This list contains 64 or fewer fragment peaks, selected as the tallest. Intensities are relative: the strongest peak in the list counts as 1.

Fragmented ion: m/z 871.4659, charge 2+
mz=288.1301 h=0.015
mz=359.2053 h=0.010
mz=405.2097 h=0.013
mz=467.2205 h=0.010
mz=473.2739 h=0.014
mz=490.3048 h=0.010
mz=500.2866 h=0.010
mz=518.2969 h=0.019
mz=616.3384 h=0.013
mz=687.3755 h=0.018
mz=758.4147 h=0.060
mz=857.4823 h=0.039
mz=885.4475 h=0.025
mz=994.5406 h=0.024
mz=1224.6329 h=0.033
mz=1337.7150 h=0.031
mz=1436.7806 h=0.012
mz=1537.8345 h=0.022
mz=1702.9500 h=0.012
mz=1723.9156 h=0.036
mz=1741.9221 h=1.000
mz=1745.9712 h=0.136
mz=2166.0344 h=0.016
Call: FGTVLTEHVAAAELGAR (confidence 99%)
PTMs: none; Formula: C77H124N22O24; Error: +0.8 ppm; Backbone bonds with an ion: 9 of 16; Protein: 5-hydroxymethyl-dUMP N-hydrolase (DNPH1, O43598); Position in protein: 49-65; Protein's organism: Homo sapiens; Precursor neutral mass: 1740.917 Da; Stretches of unproven order: F1-G2, T6-E7, A12-R17
Explained peaks: 1741.9221 precursor, 758.4147 y8, 857.4823 y9, 1224.6329 y12, 1337.7150 y13, 885.4475 b8, 994.5406 y10, 1537.8345 y15, 518.2969 b5, 687.3755 y7, 288.1301 b3-H2O, 616.3384 y6, 405.2097 b4, 1436.7806 y14, 467.2205 int. TEHV, 500.2866 b5-H2O, 490.3048 a5

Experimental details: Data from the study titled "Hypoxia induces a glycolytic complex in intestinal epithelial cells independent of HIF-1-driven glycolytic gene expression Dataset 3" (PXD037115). Origin (species): Homo sapiens. Sample conditions: strain: Caco-2; material: cells. Protease used: trypsin. For these measurements the instrument was Q Exactive. Charge deconvolution was applied to those fragments whose charge was readable.